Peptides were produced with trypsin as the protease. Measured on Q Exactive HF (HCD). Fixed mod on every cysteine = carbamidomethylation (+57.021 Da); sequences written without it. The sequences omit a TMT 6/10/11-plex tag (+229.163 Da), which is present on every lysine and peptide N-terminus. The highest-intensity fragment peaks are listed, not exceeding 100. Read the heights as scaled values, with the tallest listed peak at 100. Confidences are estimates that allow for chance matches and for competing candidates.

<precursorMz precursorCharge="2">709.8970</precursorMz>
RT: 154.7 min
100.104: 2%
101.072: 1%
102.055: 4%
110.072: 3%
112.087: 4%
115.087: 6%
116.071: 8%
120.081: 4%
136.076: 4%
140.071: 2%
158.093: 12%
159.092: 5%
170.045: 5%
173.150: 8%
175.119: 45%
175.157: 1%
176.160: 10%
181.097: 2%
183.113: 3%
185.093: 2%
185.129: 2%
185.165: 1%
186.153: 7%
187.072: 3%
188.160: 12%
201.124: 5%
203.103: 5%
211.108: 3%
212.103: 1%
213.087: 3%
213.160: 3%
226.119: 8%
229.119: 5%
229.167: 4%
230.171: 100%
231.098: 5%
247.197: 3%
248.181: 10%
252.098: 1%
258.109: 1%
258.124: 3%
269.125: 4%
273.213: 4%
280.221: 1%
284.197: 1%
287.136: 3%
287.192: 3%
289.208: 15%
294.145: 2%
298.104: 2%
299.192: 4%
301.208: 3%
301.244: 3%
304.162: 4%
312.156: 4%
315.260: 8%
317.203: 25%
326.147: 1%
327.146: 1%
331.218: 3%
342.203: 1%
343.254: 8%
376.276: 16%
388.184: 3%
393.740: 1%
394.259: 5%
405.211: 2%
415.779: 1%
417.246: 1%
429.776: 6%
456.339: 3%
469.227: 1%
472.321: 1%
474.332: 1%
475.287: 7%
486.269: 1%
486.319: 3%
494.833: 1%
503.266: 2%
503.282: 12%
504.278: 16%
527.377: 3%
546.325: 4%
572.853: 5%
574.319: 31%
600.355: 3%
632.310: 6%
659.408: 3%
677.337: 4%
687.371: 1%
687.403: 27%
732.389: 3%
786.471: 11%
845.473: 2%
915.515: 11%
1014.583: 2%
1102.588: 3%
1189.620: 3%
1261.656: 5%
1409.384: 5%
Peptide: SWALVEVTER
Reliability: 0.99
Modified residues: only the fixed ones
Formula: C61[13C]4H104N15[15N]O19
Explained intensity: 56%
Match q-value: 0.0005
Stretches of unproven order: none
Peak labels: 102.055 Imm-E, 112.087 Imm-R-NH3, 158.093 y1-NH3, 159.092 Imm-W, 175.119 y1, 230.171 tag ion, 284.197 int ALV, 287.136 y2-NH3, 289.208 a1, 304.162 y2, 317.203 b1, 342.203 int LVE, 388.184 y3-NH3, 405.211 y3, 475.287 a2, 486.269 y4-H2O, 503.282 b2, 504.278 y4, 546.325 a3, 574.319 b3, 659.408 a4, 687.403 b4, 732.389 y6, 786.471 b5, 845.473 y7, 915.515 b6, 1014.583 b7, 1102.588 y9